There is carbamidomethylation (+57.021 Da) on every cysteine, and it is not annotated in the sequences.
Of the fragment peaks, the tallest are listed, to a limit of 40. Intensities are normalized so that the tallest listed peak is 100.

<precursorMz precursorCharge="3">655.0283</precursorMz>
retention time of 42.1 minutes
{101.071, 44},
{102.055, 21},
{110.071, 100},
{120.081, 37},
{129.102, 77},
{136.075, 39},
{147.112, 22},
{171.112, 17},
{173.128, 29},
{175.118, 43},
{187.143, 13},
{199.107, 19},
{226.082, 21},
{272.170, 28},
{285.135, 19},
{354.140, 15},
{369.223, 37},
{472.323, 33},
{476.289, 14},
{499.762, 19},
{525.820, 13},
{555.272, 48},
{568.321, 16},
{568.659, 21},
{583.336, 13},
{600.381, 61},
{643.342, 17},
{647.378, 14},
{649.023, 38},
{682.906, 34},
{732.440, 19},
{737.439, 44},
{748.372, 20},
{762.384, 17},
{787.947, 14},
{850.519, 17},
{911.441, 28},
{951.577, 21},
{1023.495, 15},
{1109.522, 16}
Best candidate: ENQQVAKDVTLHQALLR, firm, 99%
Mods: none | Theoretical neutral mass: 1962.0647 Da | Explained intensity: 56% | Cleavages seen: 11 of 16 | Source protein: Ran guanine nucleotide release factor (RANGRF, Q9HD47) | Location: 114-130 | Species: Homo sapiens | Stretches of unproven order: E1-Q4, A14-L16
Fragment annotation:
- 101.07: imm Q
- 102.06: a1
- 110.07: imm H
- 171.11: internal VA
- 175.12: y1
- 226.08: b2-18
- 354.14: b3-18
- 369.22: y6(2+)
- 472.32: y4
- 476.29: y8(2+)
- 525.82: y9(2+)
- 583.34: y10(2+)
- 600.38: y5
- 647.38: y11(2+)
- 649.02: p-18(3+)
- 682.91: y12(2+)
- 732.44: y13(2+)
- 737.44: y6
- 787.95: y14-17(2+)
- 850.52: y7
- 951.58: y8

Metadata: Sample from Homo sapiens. Protein cleavage by trypsin. The fragments were produced by HCD.